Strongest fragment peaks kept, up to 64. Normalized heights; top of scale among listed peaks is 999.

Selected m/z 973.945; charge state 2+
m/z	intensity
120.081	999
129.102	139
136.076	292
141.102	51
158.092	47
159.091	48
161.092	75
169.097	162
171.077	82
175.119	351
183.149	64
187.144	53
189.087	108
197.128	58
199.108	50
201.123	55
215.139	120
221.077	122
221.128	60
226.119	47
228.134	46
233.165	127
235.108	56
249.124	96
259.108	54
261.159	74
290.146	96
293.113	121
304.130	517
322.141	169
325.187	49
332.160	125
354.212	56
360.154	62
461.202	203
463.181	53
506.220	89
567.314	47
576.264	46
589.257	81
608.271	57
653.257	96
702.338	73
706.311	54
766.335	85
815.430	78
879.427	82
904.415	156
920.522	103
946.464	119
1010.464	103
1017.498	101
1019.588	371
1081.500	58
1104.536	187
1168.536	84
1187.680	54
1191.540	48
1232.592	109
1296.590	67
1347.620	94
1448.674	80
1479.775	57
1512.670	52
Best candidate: SSFLTDGASAMLIM[Oxidation]SEDR
Reliability: 99%
Modified residues: oxidation on M14 | Formula: C80H131N21O31S2 | Theoretical neutral mass: 1945.8761 Da | Cleavages seen: 13 of 17 | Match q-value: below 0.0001 | Protein match: Trifunctional enzyme subunit beta, mitochondrial (Hadhb, Q99JY0) | Protein's organism: Mus musculus | Observed mass: 1945.875 Da | Termini: one end was not made by the enzyme | Order taken from the database: S1-F3, G7-A8, S15-E16
Assigned peaks: 120.081 is F immonium, 158.092 is y1-NH3, 175.119 is y1, 290.146 is y2, 304.130 is b3-H2O, 322.141 is b3, 506.220 is y4, 576.264 is y10-NH3 2+, 589.257 is y5-CH4SO, 653.257 is y5, 702.338 is y6-CH4SO, 706.311 is y13 2+, 766.335 is y6, 815.430 is y7-CH4SO, 879.427 is y7, 946.464 is y8-CH4SO, 1010.464 is y8, 1017.498 is y9-CH4SO, 1081.500 is y9, 1104.536 is y10-CH4SO, 1168.536 is y10, 1232.592 is y12-CH4SO, 1296.590 is y12, 1347.620 is y13-CH4SO, 1448.674 is y14-CH4SO, 1512.670 is y14

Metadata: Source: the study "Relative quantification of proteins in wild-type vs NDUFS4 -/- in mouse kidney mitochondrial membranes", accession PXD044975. Species sampled: Mus musculus. Recorded for this sample: material: kidney mitochondrial membranes; genotype: wild type; health: healthy; time: age 4-5 weeks. The proteins were cleaved with trypsin. Data were collected with HCD fragmentation on Q Exactive HF.